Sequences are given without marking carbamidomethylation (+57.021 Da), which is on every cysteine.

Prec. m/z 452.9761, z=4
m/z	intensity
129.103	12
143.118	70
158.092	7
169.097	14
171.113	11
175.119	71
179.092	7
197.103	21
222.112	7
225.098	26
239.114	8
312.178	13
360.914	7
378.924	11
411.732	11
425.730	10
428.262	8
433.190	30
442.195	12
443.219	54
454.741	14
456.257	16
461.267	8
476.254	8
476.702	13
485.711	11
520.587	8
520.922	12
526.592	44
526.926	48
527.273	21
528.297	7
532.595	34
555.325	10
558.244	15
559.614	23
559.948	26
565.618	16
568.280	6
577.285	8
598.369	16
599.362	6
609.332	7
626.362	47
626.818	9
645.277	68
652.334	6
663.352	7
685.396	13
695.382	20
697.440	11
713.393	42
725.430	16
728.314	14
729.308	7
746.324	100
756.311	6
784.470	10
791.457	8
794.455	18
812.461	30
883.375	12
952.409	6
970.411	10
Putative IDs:
#1 (carb)-AVGRLEAVSHTSDMHR: near certain, 99%
PTMs: carbamylation on the N-terminus | Formula: C73H121N27O25S | Intensity explained: 52% | Bond coverage: 10 of 15 | Precursor neutral mass: 1807.875 Da | Residues whose order the peaks leave open: G3-V8
Marked peaks: 175.119 y1, 312.178 y2, 443.219 y3, 222.112 y3(2+), 558.244 y4, 645.277 y5, 746.324 y6, 883.375 y7, 442.195 y7(2+), 970.411 y8, 485.711 y8(2+), 532.595 y14(3+), 565.618 y15(3+), 158.092 y1-NH3, 728.314 y6-H2O, 433.190 y7-H2O(2+), 952.409 y8-H2O, 476.702 y8-H2O(2+), 652.334 b6-NH3, 143.118 AV-CO internal, 171.113 AV internal, 197.103 SH-CO internal, 225.098 SH internal, 239.114 HT internal, 456.257 GRLE internal

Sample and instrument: Species: Homo sapiens. The proteins were cleaved with trypsin. Precursor fragmentation: HCD.